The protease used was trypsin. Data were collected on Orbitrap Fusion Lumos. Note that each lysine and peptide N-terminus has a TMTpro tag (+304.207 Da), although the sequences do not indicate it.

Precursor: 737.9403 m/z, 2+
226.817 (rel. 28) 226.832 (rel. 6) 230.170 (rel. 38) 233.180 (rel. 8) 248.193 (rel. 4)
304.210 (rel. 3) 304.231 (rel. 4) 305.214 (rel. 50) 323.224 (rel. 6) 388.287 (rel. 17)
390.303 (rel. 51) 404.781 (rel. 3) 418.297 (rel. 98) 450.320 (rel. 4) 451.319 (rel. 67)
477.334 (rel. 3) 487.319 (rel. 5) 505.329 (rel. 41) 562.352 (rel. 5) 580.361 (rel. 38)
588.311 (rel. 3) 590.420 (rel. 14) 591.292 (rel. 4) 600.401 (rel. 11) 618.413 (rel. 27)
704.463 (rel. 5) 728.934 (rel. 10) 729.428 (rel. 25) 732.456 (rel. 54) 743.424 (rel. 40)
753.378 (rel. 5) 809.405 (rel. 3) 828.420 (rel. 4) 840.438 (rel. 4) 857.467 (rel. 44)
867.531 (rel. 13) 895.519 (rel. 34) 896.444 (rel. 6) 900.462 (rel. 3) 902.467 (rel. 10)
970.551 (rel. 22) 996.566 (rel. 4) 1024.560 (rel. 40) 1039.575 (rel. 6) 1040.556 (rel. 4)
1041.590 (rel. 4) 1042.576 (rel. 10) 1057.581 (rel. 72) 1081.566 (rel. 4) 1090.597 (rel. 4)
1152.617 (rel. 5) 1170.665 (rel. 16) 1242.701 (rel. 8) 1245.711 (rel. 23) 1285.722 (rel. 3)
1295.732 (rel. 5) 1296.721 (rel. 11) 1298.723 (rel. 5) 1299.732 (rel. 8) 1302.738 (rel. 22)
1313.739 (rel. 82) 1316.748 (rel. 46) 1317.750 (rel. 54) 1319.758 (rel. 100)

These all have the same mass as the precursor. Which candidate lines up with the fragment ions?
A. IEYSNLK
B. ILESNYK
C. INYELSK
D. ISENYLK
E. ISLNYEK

E, sequence ISLNYEK. b and y ions matched in the spectrum: 4 for A, 4 for B, 4 for C, 6 for D and 12 for E.

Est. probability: 99%
Peak identities:
* 305.214 = tag ion
* 390.303 = a1
* 418.297 = b1
* 451.319 = y1
* 477.334 = a2
* 487.319 = b2-H2O
* 505.329 = b2
* 562.352 = y2-H2O
* 580.361 = y2
* 590.420 = a3
* 600.401 = b3-H2O
* 618.413 = b3
* 704.463 = a4
* 728.934 = precursor-H2O^2
* 729.428 = precursor-NH3^2
* 732.456 = b4
* 743.424 = y3
* 840.438 = y4-NH3
* 857.467 = y4
* 895.519 = b5
* 970.551 = y5
* 996.566 = a6
* 1024.560 = b6
* 1039.575 = y6-H2O
* 1040.556 = y6-NH3
* 1057.581 = y6